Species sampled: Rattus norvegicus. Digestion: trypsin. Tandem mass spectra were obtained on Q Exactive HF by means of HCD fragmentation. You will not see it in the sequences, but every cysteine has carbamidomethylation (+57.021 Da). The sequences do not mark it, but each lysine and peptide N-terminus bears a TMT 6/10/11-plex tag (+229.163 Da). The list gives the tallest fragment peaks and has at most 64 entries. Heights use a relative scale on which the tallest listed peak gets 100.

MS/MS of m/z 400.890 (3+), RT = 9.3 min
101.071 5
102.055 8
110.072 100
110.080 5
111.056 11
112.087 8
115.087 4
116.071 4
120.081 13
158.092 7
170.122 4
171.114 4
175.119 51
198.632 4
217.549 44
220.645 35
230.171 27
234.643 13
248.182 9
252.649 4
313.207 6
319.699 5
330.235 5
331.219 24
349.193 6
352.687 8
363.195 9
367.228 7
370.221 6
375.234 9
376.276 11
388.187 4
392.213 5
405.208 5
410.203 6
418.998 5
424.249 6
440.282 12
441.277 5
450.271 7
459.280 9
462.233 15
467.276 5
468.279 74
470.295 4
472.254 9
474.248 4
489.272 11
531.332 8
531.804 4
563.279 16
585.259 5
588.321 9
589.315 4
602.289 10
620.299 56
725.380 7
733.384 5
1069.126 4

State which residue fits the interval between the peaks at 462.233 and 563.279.
Gap 101.046: threonine (T), residue mass 101.048.

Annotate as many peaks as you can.
m/z 175.119: y1 +R
m/z 405.208: y3 +TE
m/z 462.233: y4 +G
m/z 563.279: y5 +T
m/z 620.299: y6 +G
m/z 733.384: y7 +L
m/z 331.219: b1 +T
m/z 468.279: b2 +H
m/z 234.643: b2++
m/z 319.699: b4++ +LG
m/z 370.221: b5++ +T
m/z 158.092: y1-NH3
m/z 388.187: y3-NH3
m/z 602.289: y6-H2O
m/z 450.271: b2-H2O
m/z 440.282: a2
m/z 171.114: int(LG)
m/z 102.055: imm E
m/z 110.072: imm H
m/z 112.087: imm R-NH3
m/z 230.171: whole tag

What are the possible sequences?
1. THLGTGTER [99%]